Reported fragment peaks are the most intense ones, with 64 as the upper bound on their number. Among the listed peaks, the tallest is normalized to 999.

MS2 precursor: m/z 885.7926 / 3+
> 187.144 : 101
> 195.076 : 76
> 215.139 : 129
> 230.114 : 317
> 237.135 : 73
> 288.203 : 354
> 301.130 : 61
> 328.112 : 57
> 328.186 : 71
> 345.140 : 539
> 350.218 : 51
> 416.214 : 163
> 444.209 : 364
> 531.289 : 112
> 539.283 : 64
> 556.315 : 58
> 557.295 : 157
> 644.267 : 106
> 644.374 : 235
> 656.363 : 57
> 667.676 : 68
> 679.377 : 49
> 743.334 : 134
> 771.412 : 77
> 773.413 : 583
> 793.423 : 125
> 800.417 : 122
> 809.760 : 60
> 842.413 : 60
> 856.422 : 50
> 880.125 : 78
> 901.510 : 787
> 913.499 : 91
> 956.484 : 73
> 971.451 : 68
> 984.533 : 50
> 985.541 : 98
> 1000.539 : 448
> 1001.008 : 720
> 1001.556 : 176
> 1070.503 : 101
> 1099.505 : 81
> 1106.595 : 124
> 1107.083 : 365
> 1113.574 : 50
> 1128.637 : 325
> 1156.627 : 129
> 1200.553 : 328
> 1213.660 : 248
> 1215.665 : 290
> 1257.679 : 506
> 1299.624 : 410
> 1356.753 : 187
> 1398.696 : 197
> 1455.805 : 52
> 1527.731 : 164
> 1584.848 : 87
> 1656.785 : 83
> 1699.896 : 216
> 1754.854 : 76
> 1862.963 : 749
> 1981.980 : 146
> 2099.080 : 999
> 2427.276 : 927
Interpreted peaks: 288.203: y2 | 531.289: y4 | 644.374: y5 | 773.413: y6 | 901.510: y7 | 1128.637: y9 | 1257.679: y10 | 1356.753: y11 | 1455.805: y12 | 1584.848: y13 | 1699.896: y14 | 1862.963: y15 | 2099.080: y17 | 1106.595: y18++ | 230.114: b2 | 345.140: b3 | 444.209: b4 | 557.295: b5 | 656.363: b6 | 793.423: b7 | 956.484: b8 | 1200.553: b10 | 1299.624: b11 | 1398.696: b12 | 1527.731: b13 | 1754.854: b15 | 556.315: y9-NH3++ | 1981.980: y16-H2O | 328.112: b3-NH3 | 539.283: b5-H2O | 416.214: a4 | 880.125: precursor-NH3+++ | 237.135: internal-VH | 301.130: internal-HY | 328.186: internal-DVI | 350.218: internal-IVH
Best candidate: TQDVIVHYDEVVEQVKELNEIR, 99%
Modified residues: none; Calculated mass: 2654.3552 Da; Cleavages seen: 17 of 21; Protein match: Uncharacterized protein (SMACR_05521, A0A8S8ZW50); Observed mass: 2654.356 Da; Order taken from the database: T1-Q2, Q14-V15, N19-E20, I21-R22

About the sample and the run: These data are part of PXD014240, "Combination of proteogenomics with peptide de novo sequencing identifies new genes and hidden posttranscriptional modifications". Species of origin: Sordaria macrospora. Recorded for this sample: strain: R19027 (wild type); genotype: wild type; genome: PRJNA391581; material: mycelium; time: 7 days; medium: BMM liquid medium; method: trypsin digestion, pH 8. For digestion, trypsin was used.